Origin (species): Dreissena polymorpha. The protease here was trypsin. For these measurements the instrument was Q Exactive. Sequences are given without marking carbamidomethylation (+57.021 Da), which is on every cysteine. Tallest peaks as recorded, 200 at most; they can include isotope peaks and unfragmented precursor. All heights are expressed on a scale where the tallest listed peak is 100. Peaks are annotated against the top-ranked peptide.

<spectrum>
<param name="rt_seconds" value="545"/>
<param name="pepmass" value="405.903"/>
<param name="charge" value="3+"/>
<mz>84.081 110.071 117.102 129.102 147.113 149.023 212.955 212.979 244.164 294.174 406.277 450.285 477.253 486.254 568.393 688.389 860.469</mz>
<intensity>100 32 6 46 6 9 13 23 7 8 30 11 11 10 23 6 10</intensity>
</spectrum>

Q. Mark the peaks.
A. 84.081 = imm. K-NH3, 110.071 = imm. H, 129.102 = y1-H2O, 147.113 = y1, 294.174 = y4++, 450.285 = y3, 486.254 = y8-NH3++, 688.389 = y5, 860.469 = y7

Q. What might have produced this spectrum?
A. KVQTATHFRK, probability 0.99

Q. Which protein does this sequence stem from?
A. vesicle-fusing ATPase (DPMN_176516, A0A9D4E720), residues 349 to 358.

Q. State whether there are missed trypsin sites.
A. 2 missed: after K1 and R9.

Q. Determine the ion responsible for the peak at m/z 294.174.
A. The peak at m/z 294.174 is y4++: the last 4 residues (HFRK), charge 2+.

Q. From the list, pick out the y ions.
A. y1, y3, y4, y5 and y7.